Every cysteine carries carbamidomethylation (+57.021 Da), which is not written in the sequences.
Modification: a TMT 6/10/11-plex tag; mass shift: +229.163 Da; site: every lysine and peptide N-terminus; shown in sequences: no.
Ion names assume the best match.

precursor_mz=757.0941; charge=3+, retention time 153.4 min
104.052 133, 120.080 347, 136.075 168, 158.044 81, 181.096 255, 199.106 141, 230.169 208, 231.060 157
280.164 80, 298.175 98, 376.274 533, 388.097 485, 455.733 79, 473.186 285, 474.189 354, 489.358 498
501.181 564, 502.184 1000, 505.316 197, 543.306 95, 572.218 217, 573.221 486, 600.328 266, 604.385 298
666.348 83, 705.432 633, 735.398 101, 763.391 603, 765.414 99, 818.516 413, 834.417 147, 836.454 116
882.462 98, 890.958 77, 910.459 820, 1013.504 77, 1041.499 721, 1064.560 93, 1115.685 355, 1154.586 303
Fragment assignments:
ion	m/z
M immonium	104.052
F immonium	120.080
Y immonium	136.075
int. PT-H2O	181.096
int. PT	199.106
intact tag	230.169
int. PTV-H2O	280.164
int. PTV	298.175
y1	376.274
y2	489.358
b3	543.306
b4	600.328
y3	604.385
y4	705.432
a5	735.398
b5	763.391
y5	818.516
a6	882.462
b6	910.459
a7	1013.504
b7	1041.499
y8	1115.685
b8	1154.586
Sequence: NQAGYFMLPTVITDIK
Reliability: 99%
Chemical formula: C99[13C]8H171N21[15N]2O28S
Precursor mass error: +0.5 ppm
Bond coverage: 11 of 15
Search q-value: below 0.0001
From protein: Aldehyde dehydrogenase domain-containing protein (ALDH8A1, A0ABI7X8L8)
Residues: 398-413
Protein's organism: Felis catus
Measured neutral mass: 2268.260 Da
Order not shown by the fragments: N1-A3, P9-V11

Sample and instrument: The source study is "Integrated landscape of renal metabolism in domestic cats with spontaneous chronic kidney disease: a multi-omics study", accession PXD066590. The sample analysed here came from Felis catus. Experimental condition: material: kidney cortex. Peptides were generated by digestion with trypsin. Recorded on Orbitrap Fusion Lumos.